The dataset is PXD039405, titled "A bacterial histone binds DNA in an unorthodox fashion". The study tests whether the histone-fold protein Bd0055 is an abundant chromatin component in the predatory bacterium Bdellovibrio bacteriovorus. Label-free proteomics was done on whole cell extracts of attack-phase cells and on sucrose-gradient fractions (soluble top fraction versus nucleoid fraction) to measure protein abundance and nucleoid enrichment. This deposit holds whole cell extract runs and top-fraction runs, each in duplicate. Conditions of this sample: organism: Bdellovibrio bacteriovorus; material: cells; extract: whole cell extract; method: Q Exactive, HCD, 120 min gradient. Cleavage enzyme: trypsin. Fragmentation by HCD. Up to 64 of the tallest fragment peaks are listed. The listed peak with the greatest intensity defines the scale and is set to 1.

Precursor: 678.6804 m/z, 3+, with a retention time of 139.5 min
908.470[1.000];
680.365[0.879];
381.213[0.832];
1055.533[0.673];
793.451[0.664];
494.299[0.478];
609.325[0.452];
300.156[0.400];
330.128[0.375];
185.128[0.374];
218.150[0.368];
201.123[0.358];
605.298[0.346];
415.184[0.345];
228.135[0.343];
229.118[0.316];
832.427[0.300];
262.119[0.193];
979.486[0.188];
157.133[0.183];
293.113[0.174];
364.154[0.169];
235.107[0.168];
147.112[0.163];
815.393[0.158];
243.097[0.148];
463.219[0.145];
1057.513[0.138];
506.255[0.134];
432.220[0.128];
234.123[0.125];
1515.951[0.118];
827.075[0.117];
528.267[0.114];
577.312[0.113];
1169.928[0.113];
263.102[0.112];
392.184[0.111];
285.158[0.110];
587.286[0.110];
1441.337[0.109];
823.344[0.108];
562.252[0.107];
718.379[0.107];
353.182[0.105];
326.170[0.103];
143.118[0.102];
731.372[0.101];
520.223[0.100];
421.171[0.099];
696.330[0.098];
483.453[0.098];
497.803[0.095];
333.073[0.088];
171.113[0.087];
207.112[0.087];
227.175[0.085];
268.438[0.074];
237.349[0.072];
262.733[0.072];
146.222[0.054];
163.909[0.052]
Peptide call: LAYEAGINFFDIADIYAK
Probability: 0.99
Modifications: none; Chemical formula: C97H140N20O28; Calculated mass: 2033.0146 Da; Intensity explained: 78%; Observed mass: 2033.019 Da; Residues whose order the peaks leave open: L1-A2, Y3-G6
Peak labels:
y1	147.112
y2	218.150
y3	381.213
y4	494.299
y5	609.325
y6	680.365
y7	793.451
y8	908.470
y9	1055.533
y9^2+	528.267
b2	185.128
b6	605.298
b7	718.379
b8	832.427
b9	979.486
y2-17	201.123
b6-18	587.286
b8-17	815.393
a2	157.133
internal-GI-28	143.118
internal-GI	171.113
internal-AY-28	207.112
internal-IN	228.135
internal-DI	229.118
internal-NF-28	234.123
internal-AY	235.107
internal-NF	262.119
internal-FD	263.102
internal-GIN	285.158
internal-YE	293.113
internal-DIA	300.156
internal-DIY	392.184
internal-DIAD	415.184
internal-YEAG	421.171
internal-ADIY	463.219